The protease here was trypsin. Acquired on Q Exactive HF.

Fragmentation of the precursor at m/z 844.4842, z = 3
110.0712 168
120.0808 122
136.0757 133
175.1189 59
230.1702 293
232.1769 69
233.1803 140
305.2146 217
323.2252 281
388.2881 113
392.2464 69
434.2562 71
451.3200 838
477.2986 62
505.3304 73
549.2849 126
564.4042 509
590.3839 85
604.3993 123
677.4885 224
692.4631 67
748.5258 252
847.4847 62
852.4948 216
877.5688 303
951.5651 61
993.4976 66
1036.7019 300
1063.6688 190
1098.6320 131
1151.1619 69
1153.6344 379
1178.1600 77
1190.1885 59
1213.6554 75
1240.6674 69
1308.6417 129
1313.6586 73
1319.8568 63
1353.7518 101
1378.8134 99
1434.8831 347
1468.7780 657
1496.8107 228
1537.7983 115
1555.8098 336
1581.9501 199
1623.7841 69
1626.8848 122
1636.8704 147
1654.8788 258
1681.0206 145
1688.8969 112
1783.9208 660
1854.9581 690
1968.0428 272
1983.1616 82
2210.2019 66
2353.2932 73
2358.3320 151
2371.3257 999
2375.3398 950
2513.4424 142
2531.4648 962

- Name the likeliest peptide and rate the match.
  (tmtpro)-EDK(tmtpro)GDSLDSVEALIK(tmtpro), 0.99

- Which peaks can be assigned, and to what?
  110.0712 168 unknown
120.0808 122 unknown
136.0757 133 unknown
175.1189 59 unknown
230.1702 293 unknown
232.1769 69 unknown
233.1803 140 unknown
305.2146 217 tag ion
323.2252 281 unknown
388.2881 113 unknown
392.2464 69 unknown
434.2562 71 b1
451.3200 838 y1
477.2986 62 unknown
505.3304 73 unknown
549.2849 126 b2
564.4042 509 y2
590.3839 85 unknown
604.3993 123 unknown
677.4885 224 y3
692.4631 67 unknown
748.5258 252 y4
847.4847 62 unknown
852.4948 216 unknown
877.5688 303 y5
951.5651 61 unknown
993.4976 66 unknown
1036.7019 300 unknown
1063.6688 190 y7
1098.6320 131 unknown
1151.1619 69 unknown
1153.6344 379 b5
1178.1600 77 unknown
1190.1885 59 unknown
1213.6554 75 unknown
1240.6674 69 b6
1308.6417 129 unknown
1313.6586 73 unknown
1319.8568 63 unknown
1353.7518 101 b7
1378.8134 99 y10
1434.8831 347 unknown
1468.7780 657 b8
1496.8107 228 unknown
1537.7983 115 b9-H2O
1555.8098 336 b9
1581.9501 199 unknown
1623.7841 69 unknown
1626.8848 122 a10
1636.8704 147 b10-H2O
1654.8788 258 b10
1681.0206 145 unknown
1688.8969 112 unknown
1783.9208 660 b11
1854.9581 690 b12
1968.0428 272 b13
1983.1616 82 y13
2210.2019 66 unknown
2353.2932 73 unknown
2358.3320 151 unknown
2371.3257 999 unknown
2375.3398 950 unknown
2513.4424 142 unknown
2531.4648 962 unknown

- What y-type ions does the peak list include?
  y1, y2, y3, y4, y5, y7, y10 and y13.

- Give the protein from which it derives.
  Spectrin alpha chain, non-erythrocytic 1 (Sptan1, P16086), residues 1471 to 1485; number of other genes with the same peptide: 2.

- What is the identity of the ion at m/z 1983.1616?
  The peak at m/z 1983.1616 is the ion y13, which here means the last 13 residues (KGDSLDSVEALIK), charge 1+.

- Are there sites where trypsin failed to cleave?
  Count: 1. Location: after K3.